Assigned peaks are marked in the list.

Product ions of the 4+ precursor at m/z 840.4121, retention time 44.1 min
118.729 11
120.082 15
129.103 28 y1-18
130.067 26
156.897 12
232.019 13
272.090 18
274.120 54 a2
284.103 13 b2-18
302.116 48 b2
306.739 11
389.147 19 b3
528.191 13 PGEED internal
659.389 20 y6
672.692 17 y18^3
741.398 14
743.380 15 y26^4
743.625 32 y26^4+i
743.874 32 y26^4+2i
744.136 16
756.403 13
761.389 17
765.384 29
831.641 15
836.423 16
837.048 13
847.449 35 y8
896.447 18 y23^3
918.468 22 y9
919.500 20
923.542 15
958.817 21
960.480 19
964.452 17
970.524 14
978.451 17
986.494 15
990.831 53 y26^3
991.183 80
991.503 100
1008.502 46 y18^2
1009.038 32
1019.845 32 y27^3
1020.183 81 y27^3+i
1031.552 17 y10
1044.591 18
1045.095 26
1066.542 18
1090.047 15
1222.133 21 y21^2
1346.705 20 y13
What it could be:
* DWSPGEEDWKLPEEWKDTVLAGMADRLGK	90%
Precursor error: +6.5 ppm
Intensity explained: 49%
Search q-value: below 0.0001
Protein match: 4Fe-4S ferredoxin, iron-sulphur binding, conserved site (DEACI_0673, A0A8S0WLJ0)
Measured neutral mass: 3357.619 Da
Residues whose order the peaks leave open: D1-W2, P4-E6, E7-D8, W9-L11, P12-K16, D17-V19, G22-M23, A24-K29

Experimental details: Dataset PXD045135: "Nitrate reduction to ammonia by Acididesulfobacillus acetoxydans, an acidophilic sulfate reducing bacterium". The sample was sourced from Acididesulfobacillus acetoxydans. Recorded for this sample: strain: DSM 29876; material: cells; medium: anoxic basal medium with glycerol and yeast extract; time: mid-exponential phase; treatment: nitrate as electron acceptor (20 mM nitrate). Digestion was done with trypsin. For these measurements the instrument was Orbitrap Exploris 480 and fragmentation was done by HCD.